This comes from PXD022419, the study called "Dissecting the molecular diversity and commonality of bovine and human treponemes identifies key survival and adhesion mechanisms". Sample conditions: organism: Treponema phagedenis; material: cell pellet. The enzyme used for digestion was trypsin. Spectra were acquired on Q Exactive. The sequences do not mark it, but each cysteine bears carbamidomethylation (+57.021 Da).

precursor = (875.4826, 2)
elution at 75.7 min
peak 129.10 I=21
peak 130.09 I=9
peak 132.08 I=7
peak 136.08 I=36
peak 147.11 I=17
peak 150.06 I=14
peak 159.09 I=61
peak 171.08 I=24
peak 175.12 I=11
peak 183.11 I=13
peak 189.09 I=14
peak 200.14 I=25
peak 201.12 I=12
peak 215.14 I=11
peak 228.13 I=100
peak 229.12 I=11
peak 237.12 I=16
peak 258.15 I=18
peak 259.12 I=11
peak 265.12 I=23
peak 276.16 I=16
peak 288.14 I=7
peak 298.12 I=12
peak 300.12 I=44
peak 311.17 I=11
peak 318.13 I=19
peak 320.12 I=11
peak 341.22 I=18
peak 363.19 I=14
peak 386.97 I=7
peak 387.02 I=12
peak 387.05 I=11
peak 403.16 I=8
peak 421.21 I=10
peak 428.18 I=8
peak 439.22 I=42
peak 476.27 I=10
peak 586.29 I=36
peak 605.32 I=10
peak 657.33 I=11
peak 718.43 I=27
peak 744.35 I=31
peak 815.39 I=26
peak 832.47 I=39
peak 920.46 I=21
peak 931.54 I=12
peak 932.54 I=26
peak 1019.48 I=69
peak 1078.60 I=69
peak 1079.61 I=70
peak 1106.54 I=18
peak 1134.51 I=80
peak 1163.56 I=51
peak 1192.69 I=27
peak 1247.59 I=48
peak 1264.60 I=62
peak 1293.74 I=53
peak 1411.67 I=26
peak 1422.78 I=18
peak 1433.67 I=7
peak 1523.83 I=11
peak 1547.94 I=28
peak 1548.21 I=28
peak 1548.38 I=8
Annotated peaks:
y(1): 175.12
y(6): 718.43
y(7): 832.47
y(8): 931.54
y(9): 1078.60
b(2): 228.13
b(3)-H2O: 311.17
a(2): 200.14
y(9) isotope: 1079.61
Candidates:
#1 NLTETIFVNPVFSLR (90%)
PTMs: none; Monoisotopic mass: 1748.9461 Da; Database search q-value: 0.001; Order taken from the database: N1-L2, T3-I6, P10-L14
Probably co-isolated: LNLFTGWTDVELSEK, charge 2, m/z 876.45; its peaks: y(1) 147.11, y(2) 276.16, b(3) 341.22, y(3) 363.19, y(4) 476.27, y(5) 605.32, y(8) 920.46, y(9) 1106.54, y(10) 1163.56, y(11) 1264.60, y(12) 1411.67